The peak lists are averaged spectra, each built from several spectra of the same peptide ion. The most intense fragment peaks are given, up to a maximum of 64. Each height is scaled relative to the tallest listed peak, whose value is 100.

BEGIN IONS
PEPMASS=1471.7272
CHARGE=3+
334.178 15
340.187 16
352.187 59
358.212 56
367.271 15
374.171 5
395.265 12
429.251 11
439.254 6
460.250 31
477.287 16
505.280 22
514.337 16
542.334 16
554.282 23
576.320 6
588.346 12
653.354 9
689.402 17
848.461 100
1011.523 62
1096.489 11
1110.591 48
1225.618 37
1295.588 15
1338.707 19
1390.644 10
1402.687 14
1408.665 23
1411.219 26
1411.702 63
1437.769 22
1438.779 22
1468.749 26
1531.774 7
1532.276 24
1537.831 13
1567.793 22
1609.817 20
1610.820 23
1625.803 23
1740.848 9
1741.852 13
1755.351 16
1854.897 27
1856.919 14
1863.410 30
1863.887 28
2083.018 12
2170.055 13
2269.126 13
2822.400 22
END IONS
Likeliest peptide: IAPIFFNTMEDAGALPIEVDVSN(deam)LNMGDVIDVYPYKGEVR
Probability: 85%
Other contenders: IAPIFFNTMEDAGALPIEVDVSNLN(deam)MGDVIDVYPYKGEVR, 15%
Too few site-determining ions to place the modification firmly.
Molecular formula: C199H306N46O63S2; Calculated mass: 4412.1596 Da; Intensity explained: 73%; Protein's organism: Escherichia coli; Order not fixed by the main ion series: I1-I4, N7-T8, M9-D11, G13-L15, P16-D20, N23-L24, G27-D28, P34-Y35, G37-R40
Peak labels (best match): 340.187 = PIE internal, 358.212 = PIF internal, 367.271 = a4, 395.265 = b4, 429.251 = APIF internal, 439.254 = PIEV internal, 460.250 = y4, 505.280 = PIFF internal, 514.337 = a5, 542.334 = b5, 554.282 = PIEVD internal, 588.346 = y5, 653.354 = PIEVDV internal, 689.402 = b6, 848.461 = y7, 1011.523 = y8, 1110.591 = y9, 1225.618 = y10, 1338.707 = y11, 1390.644 = b13-NH3, 1402.687 = y25-H2O^2, 1411.702 = y25^2, 1437.769 = y12, 1438.779 = y12 13C, 1532.276 = y28^2, 1567.793 = y29^2, 1609.817 = y14, 1610.820 = y14 13C, 1740.848 = y15, 1741.852 = y15 13C, 1755.351 = y32^2, 1854.897 = y16, 2083.018 = y18, 2170.055 = y19, 2269.126 = y20, 2822.400 = y25

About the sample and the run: The sample originates from Escherichia coli. Fragmented using HCD.